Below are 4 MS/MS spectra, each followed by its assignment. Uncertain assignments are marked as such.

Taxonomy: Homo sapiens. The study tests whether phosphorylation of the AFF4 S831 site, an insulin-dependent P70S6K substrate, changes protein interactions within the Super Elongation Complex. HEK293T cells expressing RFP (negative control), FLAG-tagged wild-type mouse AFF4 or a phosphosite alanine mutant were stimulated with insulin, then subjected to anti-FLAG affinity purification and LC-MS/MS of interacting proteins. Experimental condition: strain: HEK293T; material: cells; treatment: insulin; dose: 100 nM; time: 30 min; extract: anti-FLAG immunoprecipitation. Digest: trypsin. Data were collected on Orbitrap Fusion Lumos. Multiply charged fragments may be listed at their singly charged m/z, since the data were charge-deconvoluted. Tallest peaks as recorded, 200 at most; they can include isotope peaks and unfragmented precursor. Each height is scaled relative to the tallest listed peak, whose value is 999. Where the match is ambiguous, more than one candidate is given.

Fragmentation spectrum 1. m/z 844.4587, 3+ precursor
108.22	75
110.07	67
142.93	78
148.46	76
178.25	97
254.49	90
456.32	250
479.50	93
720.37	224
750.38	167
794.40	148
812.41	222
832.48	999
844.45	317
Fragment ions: 832.48 y7 | 844.45 p^3+ | 110.07 imm(H)
Call: IFGDPNSHMPFKSKLLMIISQK, uncertain, 60%

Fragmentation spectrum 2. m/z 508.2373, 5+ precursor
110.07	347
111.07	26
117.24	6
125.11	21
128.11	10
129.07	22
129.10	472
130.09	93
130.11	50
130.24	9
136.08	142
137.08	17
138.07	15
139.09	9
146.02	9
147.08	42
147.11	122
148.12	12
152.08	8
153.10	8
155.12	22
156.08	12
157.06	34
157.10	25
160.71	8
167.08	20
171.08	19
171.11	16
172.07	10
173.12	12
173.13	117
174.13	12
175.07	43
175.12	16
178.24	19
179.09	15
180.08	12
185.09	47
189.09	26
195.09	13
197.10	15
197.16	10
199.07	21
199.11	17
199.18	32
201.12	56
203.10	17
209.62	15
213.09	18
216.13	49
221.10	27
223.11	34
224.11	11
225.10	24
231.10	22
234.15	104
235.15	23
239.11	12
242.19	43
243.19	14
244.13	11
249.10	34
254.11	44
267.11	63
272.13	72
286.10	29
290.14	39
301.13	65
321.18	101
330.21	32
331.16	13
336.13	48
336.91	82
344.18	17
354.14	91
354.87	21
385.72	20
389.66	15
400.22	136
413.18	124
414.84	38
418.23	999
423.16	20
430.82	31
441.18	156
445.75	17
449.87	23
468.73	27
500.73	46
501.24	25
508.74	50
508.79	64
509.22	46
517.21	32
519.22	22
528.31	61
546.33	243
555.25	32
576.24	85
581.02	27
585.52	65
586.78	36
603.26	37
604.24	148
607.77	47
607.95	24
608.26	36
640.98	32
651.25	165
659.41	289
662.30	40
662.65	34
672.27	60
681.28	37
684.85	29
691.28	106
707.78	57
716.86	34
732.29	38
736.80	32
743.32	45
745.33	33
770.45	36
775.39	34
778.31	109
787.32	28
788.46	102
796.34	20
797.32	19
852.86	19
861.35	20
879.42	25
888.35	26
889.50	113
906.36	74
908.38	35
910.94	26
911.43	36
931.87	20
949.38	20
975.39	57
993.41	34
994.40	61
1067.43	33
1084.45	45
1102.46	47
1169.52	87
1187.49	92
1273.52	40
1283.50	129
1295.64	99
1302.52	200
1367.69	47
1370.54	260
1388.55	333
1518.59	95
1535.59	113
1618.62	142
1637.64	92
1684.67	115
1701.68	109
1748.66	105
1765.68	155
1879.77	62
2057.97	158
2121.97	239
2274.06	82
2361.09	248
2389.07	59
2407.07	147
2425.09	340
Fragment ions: 147.11 y1 +K | 234.15 y2 +S | 321.18 y3 +S | 418.23 y4 +P | 209.62 y4^2+ | 546.33 y5 +K | 659.41 y6 +L | 330.21 y6^2+ | 788.46 y7 +E | 889.50 y8 +T | 910.94 y17^2+ | 201.12 b2 +LS | 129.10 y1-18 | 130.09 y1-17 | 216.13 y2-18 | 400.22 y4-18 | 528.31 y5-18 | 770.45 y7-18 | 385.72 y7-18^2+ | 1367.69 y13-64 | 2407.07 y22-17 | 173.13 a2 | 336.13 int(SEH-18) | 344.18 int(TEL) | 354.14 int(SEH) | 441.18 int(SSEH) | 110.07 imm(H) | 136.08 imm(Y) | 111.07 imm(H) isotope | 130.11 y1-18 isotope | 137.08 imm(Y) isotope | 148.12 y1 isotope | 174.13 a2 isotope | 235.15 y2 isotope
Call: LSSEHYSSQSHGNSM[Oxidation]TELKPSSK, probable, 90%

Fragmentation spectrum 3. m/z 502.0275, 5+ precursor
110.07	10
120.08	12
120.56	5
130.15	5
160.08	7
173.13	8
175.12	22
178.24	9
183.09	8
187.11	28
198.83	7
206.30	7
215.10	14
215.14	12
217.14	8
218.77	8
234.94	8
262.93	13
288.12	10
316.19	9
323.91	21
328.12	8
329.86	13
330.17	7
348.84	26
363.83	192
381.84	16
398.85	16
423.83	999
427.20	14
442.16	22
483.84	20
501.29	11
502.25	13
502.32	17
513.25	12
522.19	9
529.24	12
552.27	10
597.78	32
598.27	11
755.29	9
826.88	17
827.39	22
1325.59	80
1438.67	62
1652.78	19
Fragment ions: 175.12 y1 +R | 427.20 y3 +HD | 529.24 y8^2+ | 597.78 y9^2+ +H | 398.85 y9^3+ | 1325.59 y10 +M | 1438.67 y11 +I | 513.25 y12^3+ +V | 1652.78 y13 +D | 826.88 y13^2+ | 442.16 b4 | 755.29 b7 +PDT | 522.19 b5-17 | 110.07 imm(H) | 827.39 y13^2+ isotope
Call: NPDDPDTVDVIMHMLDRDHDR, probable, 90%

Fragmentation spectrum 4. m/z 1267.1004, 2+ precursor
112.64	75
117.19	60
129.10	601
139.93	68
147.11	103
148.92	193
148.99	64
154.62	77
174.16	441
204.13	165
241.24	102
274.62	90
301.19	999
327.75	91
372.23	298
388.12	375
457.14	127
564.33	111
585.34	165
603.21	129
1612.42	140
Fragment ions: 147.11 y1 +K | 204.13 y2 +G | 301.19 y3 +P | 129.10 y1-18
Call: KGQIPDVVVGDHIDRDC[+45.9877]DSHPGK, uncertain, 60% or EEM[+15.9949]SQLTGQNSGDVNVEINVAPGK picked at isotope +1, outside chance, 15%
More than one sequence is compatible with the scan.